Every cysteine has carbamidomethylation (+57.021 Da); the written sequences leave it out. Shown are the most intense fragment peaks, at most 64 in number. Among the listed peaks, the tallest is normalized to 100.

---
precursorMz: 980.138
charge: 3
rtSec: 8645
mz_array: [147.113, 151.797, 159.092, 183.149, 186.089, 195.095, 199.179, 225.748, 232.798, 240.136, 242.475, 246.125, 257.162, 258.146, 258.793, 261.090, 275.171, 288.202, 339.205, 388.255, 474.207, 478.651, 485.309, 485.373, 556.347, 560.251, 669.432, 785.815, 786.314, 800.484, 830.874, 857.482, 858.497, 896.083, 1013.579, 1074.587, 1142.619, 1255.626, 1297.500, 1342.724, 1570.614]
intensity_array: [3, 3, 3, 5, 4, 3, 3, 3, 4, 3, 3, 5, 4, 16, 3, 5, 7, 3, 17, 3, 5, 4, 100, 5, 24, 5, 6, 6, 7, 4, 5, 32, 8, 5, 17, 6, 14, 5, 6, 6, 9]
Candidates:
* SWQGTSTDDQGFMELIEGVGMIAPLQK (confidence 90%)
Formula: C128H200N32O43S2
Theoretical neutral mass: 2937.3888 Da
Explained intensity: 73%
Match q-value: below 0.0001
Protein: Shikimate synthase (B9G79_02040, A0A1Z3N4N3)
Position in protein: 467-493
Protein's organism: Bdellovibrio bacteriovorus
What each peak is:
* 485.309 = y4
* 857.482 = y8
* 556.347 = y5
* 1013.579 = y10
* 339.205 = internal PLQ
* 258.146 = y2-NH3
* 1142.619 = y11
* 1570.614 = b14
* 275.171 = y2
* 669.432 = y6
* 560.251 = b5
* 261.090 = internal ME
* 246.125 = a2
* 800.484 = y7
* 257.162 = y2-H2O
* 186.089 = internal QG
* 388.255 = y3
* 159.092 = Imm-W
* 147.113 = y1

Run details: Experimental condition: organism: Bdellovibrio bacteriovorus; material: cells; extract: whole cell extract; method: Q Exactive, HCD, 120 min gradient. The digesting enzyme was trypsin. The experiment used HCD for fragmentation.